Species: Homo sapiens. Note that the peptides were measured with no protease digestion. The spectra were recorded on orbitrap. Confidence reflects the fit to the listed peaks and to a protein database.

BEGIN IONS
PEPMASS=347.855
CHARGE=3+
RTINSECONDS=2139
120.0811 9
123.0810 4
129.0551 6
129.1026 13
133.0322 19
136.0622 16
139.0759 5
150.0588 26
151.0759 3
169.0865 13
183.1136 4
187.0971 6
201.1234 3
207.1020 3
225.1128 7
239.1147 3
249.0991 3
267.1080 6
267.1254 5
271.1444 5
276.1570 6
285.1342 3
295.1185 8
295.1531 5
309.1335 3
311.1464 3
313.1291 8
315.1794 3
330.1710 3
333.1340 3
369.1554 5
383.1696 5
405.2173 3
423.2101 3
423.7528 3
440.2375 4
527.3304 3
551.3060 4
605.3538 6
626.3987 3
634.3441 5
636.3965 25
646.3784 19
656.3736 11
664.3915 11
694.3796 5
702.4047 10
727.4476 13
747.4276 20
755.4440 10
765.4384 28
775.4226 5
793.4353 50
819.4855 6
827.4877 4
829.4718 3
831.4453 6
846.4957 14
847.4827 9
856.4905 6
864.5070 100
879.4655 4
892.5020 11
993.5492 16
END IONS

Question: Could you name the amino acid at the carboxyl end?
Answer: M (methionine).

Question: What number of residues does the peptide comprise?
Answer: 8 amino acid residues.

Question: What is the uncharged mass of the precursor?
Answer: 1040.543 Da, the result of (m/z minus 1.00728) times 3.

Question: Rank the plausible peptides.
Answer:
1. HERKIEVM	secure, 99%

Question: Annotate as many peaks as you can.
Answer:
y1	150.0588
a2	239.1147
b2-H2O	249.0991
b2	267.1080
b4 2+	276.1570
b3	423.2101
ERKI internal	527.3304
b4	551.3060
a5	636.3965
b5-H2O	646.3784
b5	664.3915
a6	765.4384
b6-H2O	775.4226
b6	793.4353
a7	864.5070
b7	892.5020

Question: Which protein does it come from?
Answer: AT-rich interactive domain-containing protein 2 (ARID2, Q68CP9), residues 1259 to 1266.

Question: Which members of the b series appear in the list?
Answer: b2, b3, b4, b5, b6 and b7.

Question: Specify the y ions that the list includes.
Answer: y1.

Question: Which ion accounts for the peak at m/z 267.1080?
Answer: The peak at m/z 267.1080 is b2: the first 2 residues (HE), charge 1+.